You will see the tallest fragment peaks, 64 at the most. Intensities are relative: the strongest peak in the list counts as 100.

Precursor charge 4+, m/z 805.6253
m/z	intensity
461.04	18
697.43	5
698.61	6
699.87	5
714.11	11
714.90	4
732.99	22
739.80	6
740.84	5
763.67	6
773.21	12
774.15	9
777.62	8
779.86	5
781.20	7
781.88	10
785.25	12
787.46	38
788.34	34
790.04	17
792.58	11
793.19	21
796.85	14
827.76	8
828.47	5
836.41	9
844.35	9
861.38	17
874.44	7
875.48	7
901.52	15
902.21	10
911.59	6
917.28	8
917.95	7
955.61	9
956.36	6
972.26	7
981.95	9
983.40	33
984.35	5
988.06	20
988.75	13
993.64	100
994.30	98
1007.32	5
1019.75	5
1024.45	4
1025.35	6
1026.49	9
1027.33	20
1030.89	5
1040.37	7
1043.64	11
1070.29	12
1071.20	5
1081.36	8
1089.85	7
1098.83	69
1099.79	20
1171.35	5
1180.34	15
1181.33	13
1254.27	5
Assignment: LQNDENFYGSSYM(ox)EQQAYDKPVHLAQK
Reliability: 0.99
Runners-up: none
Chemical formula: C141H207N37O48S | Mass error: +3.3 ppm | Intensity explained: 46% | Bonds covered: 12 of 26 | Order taken from the database: L1-Q2, D4-N6, M13-E14, Q15-D19, P21-K27
Fragment ions: y25+++ 993.64; y19++ 1098.83; y20+++ 787.46; y16++ 983.40; y19+++ 732.99; y8++ 461.04; b7 861.38; y20++ 1180.34; y15++ 901.52; y18++ 1070.29; b6 or y18+++ 714.11; y7 792.58; y24+++ 955.61; y21+++ 836.41; b7-NH3 844.35; y17++ 1026.49; b9 1081.36; y13++ 763.67; b8-NH3 1007.32; b8 1024.45

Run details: This sample is of Magallana gigas origin. Recorded for this sample: material: gill mitochondria. Enzyme: trypsin. MS/MS fragmentation: CID. Fragment m/z values are accurate only to about 0.5.